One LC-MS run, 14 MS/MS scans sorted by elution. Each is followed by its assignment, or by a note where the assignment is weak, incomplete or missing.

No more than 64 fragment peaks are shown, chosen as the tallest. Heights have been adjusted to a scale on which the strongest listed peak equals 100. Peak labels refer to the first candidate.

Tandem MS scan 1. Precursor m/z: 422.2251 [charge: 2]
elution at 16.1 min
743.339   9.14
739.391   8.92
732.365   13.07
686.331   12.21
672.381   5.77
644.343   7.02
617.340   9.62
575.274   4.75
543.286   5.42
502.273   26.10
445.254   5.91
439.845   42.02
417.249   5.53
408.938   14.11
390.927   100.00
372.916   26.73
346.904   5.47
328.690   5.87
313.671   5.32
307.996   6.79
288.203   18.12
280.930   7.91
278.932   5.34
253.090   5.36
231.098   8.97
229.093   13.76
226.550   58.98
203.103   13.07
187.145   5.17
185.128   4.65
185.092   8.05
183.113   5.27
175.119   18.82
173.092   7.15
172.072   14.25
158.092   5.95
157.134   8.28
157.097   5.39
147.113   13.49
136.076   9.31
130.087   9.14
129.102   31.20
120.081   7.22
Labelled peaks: [(175.119, "y1+"), (445.254, "y5+"), (502.273, "y6+"), (672.381, "y8+"), (172.072, "b2+"), (229.093, "b3+"), (158.092, "y1-NH3+")]
Peptide: NGGLGGGVGR [probable, 90%]
Calculated monoisotopic mass: 842.4359 Da; Explained intensity: 15%; Cleavages seen: 5 of 9; Residues whose order the peaks leave open: N1-G2, G6-G9

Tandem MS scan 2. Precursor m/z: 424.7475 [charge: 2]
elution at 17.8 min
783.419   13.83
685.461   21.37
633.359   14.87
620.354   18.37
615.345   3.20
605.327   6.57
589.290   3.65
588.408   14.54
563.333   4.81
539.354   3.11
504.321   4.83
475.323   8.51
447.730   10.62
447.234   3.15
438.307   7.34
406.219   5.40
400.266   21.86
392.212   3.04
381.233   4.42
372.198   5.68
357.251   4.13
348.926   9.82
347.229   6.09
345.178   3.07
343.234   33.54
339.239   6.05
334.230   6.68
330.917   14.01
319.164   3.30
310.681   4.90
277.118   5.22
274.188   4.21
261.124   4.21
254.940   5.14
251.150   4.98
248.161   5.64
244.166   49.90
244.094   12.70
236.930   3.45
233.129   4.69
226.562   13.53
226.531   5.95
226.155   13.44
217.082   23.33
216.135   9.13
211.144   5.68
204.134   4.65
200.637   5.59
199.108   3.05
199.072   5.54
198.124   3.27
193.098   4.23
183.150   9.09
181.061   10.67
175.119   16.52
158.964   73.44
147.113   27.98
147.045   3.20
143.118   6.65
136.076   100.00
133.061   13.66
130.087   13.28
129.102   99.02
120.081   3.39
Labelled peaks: [(147.113, "y1+"), (244.166, "y2+"), (357.251, "y3+"), (504.321, "y4+"), (633.359, "y5+"), (381.233, "y6++"), (216.135, "b2+"), (345.178, "b3+"), (605.327, "b5+"), (129.102, "y1-H2O+"), (130.087, "y1-NH3+"), (226.155, "y2-H2O+"), (339.239, "y3-H2O+"), (615.345, "y5-H2O+"), (198.124, "b2-H2O+"), (199.108, "b2-NH3+"), (120.081, "imm(F)")]
Peptide: SKEFLPK [confident, 99%]
Calculated monoisotopic mass: 847.4804 Da; Explained intensity: 32%; Cleavages seen: 6 of 6; Residues whose order the peaks leave open: none
Probably mixed in: DEDQYGYPKR [z=3] - y1+ 175.119, y3+ 400.266, y4+ 563.333, y5+ 620.354, y6+ 783.419

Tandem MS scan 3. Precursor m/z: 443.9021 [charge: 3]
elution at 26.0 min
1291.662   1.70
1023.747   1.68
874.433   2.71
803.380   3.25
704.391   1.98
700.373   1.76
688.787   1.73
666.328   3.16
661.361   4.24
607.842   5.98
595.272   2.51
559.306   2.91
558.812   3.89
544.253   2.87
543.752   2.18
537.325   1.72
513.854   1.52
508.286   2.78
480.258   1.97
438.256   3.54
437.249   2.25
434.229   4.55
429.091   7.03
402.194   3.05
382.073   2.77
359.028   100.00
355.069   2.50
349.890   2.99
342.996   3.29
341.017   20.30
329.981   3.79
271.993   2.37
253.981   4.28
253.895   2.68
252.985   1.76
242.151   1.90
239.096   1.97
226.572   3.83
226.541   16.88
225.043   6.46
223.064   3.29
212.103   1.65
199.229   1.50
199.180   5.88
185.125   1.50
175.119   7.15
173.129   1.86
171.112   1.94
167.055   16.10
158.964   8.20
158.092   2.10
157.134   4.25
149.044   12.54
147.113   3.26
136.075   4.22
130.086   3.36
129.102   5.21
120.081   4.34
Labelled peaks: [(175.119, "y1+"), (480.258, "y4+"), (666.328, "y6+"), (803.380, "y7+"), (402.194, "y7++"), (158.092, "y1-NH3+"), (543.752, "y10-NH3++"), (199.180, "a2+"), (120.081, "imm(F)"), (544.253, "y10-NH3++ isotope")]
Peptide: ILQTAHADFSAR [probable, 90%]
Calculated monoisotopic mass: 1328.6837 Da; Explained intensity: 11%; Cleavages seen: 4 of 11; Residues whose order the peaks leave open: I1-A5, A7-D8, F9-A11

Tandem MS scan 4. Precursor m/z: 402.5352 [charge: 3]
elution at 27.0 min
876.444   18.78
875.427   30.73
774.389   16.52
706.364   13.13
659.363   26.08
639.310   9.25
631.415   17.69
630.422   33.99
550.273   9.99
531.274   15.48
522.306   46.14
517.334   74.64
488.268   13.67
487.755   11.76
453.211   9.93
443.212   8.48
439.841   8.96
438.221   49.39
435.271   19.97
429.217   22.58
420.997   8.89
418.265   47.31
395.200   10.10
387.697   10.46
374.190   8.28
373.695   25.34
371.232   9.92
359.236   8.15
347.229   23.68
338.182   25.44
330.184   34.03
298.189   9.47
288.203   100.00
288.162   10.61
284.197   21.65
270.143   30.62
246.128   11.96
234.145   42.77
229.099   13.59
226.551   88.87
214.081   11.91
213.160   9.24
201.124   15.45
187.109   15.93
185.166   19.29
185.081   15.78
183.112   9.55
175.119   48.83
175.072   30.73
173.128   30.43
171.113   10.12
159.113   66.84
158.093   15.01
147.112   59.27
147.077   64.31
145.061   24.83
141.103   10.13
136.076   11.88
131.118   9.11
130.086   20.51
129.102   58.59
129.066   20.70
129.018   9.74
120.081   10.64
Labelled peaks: [(175.119, "y1+"), (435.271, "y3+"), (522.306, "y4+"), (659.363, "y5+"), (330.184, "y5++"), (774.389, "y6+"), (387.697, "y6++"), (875.427, "y7+"), (438.221, "y7++"), (487.755, "y8++"), (531.274, "y9++"), (145.061, "b2+"), (158.093, "y1-NH3+"), (429.217, "y7-H2O++"), (214.081, "b3-H2O+"), (338.182, "internal HSI"), (453.211, "internal VTDH"), (120.081, "imm(F)")]
Peptide: GSSVTDHSIFR [confident, 98%]
Calculated monoisotopic mass: 1204.5836 Da; Explained intensity: 27%; Cleavages seen: 8 of 10; Residues whose order the peaks leave open: G1-S2, I9-F10

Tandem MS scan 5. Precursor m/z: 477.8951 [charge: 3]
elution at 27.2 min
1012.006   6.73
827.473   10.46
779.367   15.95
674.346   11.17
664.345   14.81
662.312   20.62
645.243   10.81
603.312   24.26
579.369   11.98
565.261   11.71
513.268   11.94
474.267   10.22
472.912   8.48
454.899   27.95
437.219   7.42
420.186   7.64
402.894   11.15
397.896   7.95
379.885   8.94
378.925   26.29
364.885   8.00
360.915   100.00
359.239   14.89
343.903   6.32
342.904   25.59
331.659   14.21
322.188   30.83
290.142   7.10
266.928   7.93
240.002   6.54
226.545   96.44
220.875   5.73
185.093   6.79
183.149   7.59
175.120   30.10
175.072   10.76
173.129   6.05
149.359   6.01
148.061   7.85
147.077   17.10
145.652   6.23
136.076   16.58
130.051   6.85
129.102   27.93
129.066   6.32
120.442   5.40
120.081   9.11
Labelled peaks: [(175.120, "y1+"), (359.239, "y3+"), (474.267, "y4+"), (603.312, "y5+"), (674.346, "y6+"), (645.243, "b5+")]
Peptide: LHC(+57.02)SM(+15.99)LAEDAIR [probable, 90%]
Calculated monoisotopic mass: 1430.6646 Da; Explained intensity: 13%; Cleavages seen: 6 of 11; Residues whose order the peaks leave open: L1-M5, A10-I11

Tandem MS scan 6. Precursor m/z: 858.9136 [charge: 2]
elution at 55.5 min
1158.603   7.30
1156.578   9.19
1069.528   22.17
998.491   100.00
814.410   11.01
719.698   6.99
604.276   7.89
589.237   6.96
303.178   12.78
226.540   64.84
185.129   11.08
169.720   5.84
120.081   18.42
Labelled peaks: [(303.178, "y3+"), (814.410, "y8+"), (998.491, "y10+"), (1069.528, "y11+"), (185.129, "b2+"), (120.081, "imm(F)")]
Peptide: IAFDNSAPSPIGEDAGR [probable, 90%]
Calculated monoisotopic mass: 1715.8115 Da; Explained intensity: 62%; Cleavages seen: 5 of 16; Residues whose order the peaks leave open: I1-A2, F3-S6, P8-S9, P10-D14, A15-R17

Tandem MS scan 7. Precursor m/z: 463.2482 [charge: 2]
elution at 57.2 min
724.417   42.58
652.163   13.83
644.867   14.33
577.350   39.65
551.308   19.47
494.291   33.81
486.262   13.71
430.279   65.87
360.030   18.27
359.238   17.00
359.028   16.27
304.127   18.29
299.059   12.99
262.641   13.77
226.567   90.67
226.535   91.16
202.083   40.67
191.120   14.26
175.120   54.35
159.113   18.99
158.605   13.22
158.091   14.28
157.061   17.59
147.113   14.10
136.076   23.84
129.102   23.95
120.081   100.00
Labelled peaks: [(175.120, "y1+"), (359.238, "y3+"), (430.279, "y4+"), (577.350, "y5+"), (724.417, "y6+"), (202.083, "b2+"), (158.091, "y1-NH3+"), (120.081, "imm(F)")]
Peptide: SNFFAAIR [confident, 99%]
Calculated monoisotopic mass: 924.4818 Da; Explained intensity: 44%; Cleavages seen: 5 of 7; Residues whose order the peaks leave open: S1-N2, A6-I7

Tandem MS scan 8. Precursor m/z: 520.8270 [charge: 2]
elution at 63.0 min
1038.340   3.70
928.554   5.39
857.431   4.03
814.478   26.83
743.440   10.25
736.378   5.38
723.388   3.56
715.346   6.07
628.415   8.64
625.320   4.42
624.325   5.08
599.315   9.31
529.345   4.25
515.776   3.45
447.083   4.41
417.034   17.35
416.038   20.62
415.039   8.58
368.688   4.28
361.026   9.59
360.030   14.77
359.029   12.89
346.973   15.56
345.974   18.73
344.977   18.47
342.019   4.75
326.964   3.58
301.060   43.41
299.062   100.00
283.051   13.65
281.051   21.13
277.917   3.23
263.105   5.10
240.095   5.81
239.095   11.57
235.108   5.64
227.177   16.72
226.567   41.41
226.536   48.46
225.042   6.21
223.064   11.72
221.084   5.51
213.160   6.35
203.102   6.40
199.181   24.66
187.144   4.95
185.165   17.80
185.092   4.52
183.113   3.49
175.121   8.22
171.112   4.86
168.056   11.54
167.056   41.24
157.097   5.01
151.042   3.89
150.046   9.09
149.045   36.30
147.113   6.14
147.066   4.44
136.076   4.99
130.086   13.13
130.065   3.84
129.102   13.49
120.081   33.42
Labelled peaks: [(175.121, "y1+"), (529.345, "y5+"), (628.415, "y6+"), (743.440, "y7+"), (814.478, "y8+"), (227.177, "b2+"), (199.181, "a2+")]
Peptide: LLADVIVAAR [probable, 90%]
Calculated monoisotopic mass: 1039.6390 Da; Explained intensity: 12%; Cleavages seen: 5 of 9; Residues whose order the peaks leave open: I6-A9

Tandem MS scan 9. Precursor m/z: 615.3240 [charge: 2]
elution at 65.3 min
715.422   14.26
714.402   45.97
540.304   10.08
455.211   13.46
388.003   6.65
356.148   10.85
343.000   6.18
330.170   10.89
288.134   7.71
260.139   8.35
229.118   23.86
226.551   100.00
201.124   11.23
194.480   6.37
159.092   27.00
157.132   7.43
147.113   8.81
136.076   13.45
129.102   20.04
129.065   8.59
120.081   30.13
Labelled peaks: [(147.113, "y1+"), (714.402, "y6+"), (229.118, "b2+"), (330.170, "b3+"), (129.102, "y1-H2O+"), (201.124, "a2+"), (356.148, "internal PEE"), (455.211, "internal PEEV"), (159.092, "imm(W)")]
Peptide: LDTWPEEVIK [probable, 90%]
Calculated monoisotopic mass: 1228.6340 Da; Explained intensity: 44%; Cleavages seen: 4 of 9; Residues whose order the peaks leave open: L1-D2, P5-I9

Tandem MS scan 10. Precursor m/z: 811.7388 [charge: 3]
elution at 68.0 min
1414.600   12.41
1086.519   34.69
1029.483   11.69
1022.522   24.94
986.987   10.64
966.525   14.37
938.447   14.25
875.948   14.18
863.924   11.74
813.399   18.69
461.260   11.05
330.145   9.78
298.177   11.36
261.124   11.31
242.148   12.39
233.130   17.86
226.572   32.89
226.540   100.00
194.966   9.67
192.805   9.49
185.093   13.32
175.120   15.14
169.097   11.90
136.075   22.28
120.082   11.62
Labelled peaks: [(175.120, "y1+"), (1029.483, "y8+"), (1086.519, "y9+"), (863.924, "y15++"), (986.987, "y17++"), (261.124, "b2+"), (1022.522, "y9-CH4SO+"), (330.145, "b3-H2O+"), (233.130, "a2+"), (298.177, "internal PSI"), (120.082, "imm(F)"), (136.075, "imm(Y)")]
Peptide: YPSIFVVNVDNVGSNQM(+15.99)HQIR [probable, 90%]
Calculated monoisotopic mass: 2432.1907 Da; Explained intensity: 41%; Cleavages seen: 6 of 20; Residues whose order the peaks leave open: Y1-P2, S3-I4, F5-V6, V7-V12, S14-I20

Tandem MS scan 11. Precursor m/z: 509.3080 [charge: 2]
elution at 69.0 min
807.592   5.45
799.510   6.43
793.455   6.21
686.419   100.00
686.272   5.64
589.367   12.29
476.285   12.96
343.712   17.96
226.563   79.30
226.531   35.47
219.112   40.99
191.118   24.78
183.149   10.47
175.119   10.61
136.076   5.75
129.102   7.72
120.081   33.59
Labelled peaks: [(175.119, "y1+"), (476.285, "y4+"), (589.367, "y5+"), (686.419, "y6+"), (343.712, "y6++"), (799.510, "y7+"), (219.112, "b2+"), (191.118, "a2+"), (120.081, "imm(F)")]
Peptide: FAIPLSTIR [confident, 99%]
Calculated monoisotopic mass: 1016.6019 Da; Explained intensity: 62%; Cleavages seen: 5 of 8; Residues whose order the peaks leave open: F1-A2, S6-I8

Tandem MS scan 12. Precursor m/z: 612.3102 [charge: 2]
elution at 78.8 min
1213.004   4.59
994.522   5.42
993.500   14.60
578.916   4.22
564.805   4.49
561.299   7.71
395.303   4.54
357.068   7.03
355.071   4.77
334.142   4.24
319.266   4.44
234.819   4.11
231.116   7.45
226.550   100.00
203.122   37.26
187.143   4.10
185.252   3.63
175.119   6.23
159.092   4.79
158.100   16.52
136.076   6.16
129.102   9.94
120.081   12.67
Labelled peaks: [(561.299, "y4+"), (993.500, "y8+"), (231.116, "b2+"), (129.102, "y1-H2O+"), (203.122, "a2+"), (334.142, "internal GFE"), (120.081, "imm(F)"), (159.092, "imm(W)")]
Peptide: MVGFEVWEVK [possible, 60%]

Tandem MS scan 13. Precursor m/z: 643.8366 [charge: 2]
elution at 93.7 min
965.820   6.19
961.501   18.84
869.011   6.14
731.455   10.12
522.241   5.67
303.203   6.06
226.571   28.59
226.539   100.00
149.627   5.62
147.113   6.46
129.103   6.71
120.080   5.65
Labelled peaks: [(147.113, "y1+"), (303.203, "y3+"), (731.455, "y7+"), (961.501, "y9+"), (129.103, "y1-H2O+")]
Peptide: (-17.03)-QTIDDAMLLGVK [probable, 90%]
Calculated monoisotopic mass: 1285.6588 Da; Explained intensity: 23%; Cleavages seen: 4 of 11; Residues whose order the peaks leave open: Q1-I3, A6-L9, G10-V11

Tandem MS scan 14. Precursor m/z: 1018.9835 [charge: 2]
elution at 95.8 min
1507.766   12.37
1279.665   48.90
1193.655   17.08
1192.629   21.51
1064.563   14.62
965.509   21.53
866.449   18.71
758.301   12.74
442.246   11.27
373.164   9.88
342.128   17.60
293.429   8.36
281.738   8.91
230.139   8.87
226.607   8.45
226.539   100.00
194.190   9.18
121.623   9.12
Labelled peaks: [(866.449, "y8+"), (965.509, "y9+"), (1064.563, "y10+"), (1192.629, "y12+"), (1279.665, "y13+"), (1507.766, "y15+"), (758.301, "b7+"), (342.128, "internal DPE")]
Peptide: MGDPEDLSGAVVFLASDASR [probable, 90%]
Calculated monoisotopic mass: 2035.9521 Da; Explained intensity: 47%; Cleavages seen: 6 of 19; Residues whose order the peaks leave open: M1-E5, D6-L7, G9-A10, F13-R20

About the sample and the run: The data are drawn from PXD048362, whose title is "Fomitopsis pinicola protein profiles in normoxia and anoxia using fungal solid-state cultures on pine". Sample source (organism): Fomitopsis pinicola. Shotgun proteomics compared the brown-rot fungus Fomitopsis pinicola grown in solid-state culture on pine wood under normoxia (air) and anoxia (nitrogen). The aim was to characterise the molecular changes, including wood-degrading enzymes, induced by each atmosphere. The digesting enzyme was trypsin. Acquisition was done on Orbitrap Exploris 480.